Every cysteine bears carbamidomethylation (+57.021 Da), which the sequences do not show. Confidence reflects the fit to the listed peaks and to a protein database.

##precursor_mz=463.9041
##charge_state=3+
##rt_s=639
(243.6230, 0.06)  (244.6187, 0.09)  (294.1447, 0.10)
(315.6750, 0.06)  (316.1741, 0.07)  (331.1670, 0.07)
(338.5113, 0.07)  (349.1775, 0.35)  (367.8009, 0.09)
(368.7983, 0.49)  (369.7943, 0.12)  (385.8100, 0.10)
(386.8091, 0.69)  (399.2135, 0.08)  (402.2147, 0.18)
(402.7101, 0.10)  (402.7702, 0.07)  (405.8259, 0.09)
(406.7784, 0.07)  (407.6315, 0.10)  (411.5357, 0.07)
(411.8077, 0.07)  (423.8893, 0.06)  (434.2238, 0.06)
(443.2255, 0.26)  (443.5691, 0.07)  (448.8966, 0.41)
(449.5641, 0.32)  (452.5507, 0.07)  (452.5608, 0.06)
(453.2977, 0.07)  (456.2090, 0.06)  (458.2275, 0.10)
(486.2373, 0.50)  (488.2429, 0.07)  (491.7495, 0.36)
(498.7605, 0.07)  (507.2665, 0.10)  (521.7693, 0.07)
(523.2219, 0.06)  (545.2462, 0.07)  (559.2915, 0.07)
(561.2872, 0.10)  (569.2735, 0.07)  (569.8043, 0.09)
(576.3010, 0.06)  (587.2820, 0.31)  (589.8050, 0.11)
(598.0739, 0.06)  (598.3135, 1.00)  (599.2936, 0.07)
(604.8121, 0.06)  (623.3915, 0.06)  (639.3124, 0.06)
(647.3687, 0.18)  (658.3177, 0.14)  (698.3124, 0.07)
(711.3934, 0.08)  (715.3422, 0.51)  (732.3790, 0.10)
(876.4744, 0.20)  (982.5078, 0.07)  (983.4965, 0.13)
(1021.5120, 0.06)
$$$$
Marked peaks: 402.2147 [y7 2+]; 458.2275 [p-NH3 3+]; 486.2373 [b6]; 569.2735 [b7-H2O]; 587.2820 [b7]
Candidate: ATGANATPLDFPSK [tentative, 60%]

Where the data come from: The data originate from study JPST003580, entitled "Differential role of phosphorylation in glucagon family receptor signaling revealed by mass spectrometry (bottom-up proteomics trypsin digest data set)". The sample was obtained from Homo sapiens. Experimental condition: strain: FreeStyle 293-F; material: cells; treatment: vehicle (DMSO); time: 10 min. For digestion, trypsin was used.